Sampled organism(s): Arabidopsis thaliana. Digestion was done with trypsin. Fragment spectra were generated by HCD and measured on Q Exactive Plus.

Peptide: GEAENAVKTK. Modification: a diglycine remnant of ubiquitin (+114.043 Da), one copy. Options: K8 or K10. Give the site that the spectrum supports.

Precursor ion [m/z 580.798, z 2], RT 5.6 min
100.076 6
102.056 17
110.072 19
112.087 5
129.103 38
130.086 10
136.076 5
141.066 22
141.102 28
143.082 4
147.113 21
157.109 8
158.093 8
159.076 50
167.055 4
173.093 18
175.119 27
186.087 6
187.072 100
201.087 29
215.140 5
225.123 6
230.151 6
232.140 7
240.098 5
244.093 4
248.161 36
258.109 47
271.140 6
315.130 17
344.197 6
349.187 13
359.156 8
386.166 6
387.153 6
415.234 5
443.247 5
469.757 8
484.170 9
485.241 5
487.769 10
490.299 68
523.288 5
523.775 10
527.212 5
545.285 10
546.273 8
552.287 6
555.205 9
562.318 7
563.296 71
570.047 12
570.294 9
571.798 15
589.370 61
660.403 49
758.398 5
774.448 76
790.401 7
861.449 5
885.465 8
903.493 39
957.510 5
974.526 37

The answer is K8, corresponding to GEAENAVK[GG]TK. There is a fit between y1 at 147.113 and y2 at 248.161 and K8, and none between y1 at 147.113 and y2 at 248.161 and K10.

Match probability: 99%
Fragment ions: 102.056 [imm. E]; 129.103 [y1-H2O]; 130.086 [y1-NH3]; 147.113 [y1]; 158.093 [NA-CO internal]; 159.076 [a2]; 173.093 [EA-CO internal]; 186.087 [NA internal]; 187.072 [b2]; 201.087 [EA internal]; 230.151 [y2-H2O]; 240.098 [b3-H2O]; 244.093 [EN internal]; 248.161 [y2]; 258.109 [b3]; 315.130 [AEN internal]; 359.156 [a4]; 386.166 [AENA internal]; 387.153 [b4]; 443.247 [y7-H2O 2+]; 484.170 [b5-NH3]; 487.769 [y8 2+]; 490.299 [y3]; 552.287 [y9 2+]; 555.205 [b6-NH3]; 571.798 [precursor-H2O 2+]; 589.370 [y4]; 660.403 [y5]; 774.448 [y6]; 903.493 [y7]; 957.510 [y8-NH3]; 974.526 [y8]